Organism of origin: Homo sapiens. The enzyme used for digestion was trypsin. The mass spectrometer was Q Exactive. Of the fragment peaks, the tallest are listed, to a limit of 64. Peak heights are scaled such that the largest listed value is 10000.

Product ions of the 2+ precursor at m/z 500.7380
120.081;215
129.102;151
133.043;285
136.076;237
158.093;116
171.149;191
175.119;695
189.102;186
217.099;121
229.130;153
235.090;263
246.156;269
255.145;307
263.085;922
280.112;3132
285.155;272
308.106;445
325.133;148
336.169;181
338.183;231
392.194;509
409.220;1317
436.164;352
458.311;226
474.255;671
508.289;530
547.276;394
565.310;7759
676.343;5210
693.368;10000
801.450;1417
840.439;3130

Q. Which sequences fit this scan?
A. C(+57.02)FQYLNR - probable

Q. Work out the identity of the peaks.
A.
120.081: immonium F
133.043: a1+
136.076: immonium Y
158.093: y1-NH3+
175.119: y1+
280.112: a2+
308.106: b2+
436.164: b3+
565.310: y4+
676.343: y5-NH3+
693.368: y5+
840.439: y6+

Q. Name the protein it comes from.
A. Protein-arginine deiminase type-2 (PADI2, Q9Y2J8), residues 338 to 344.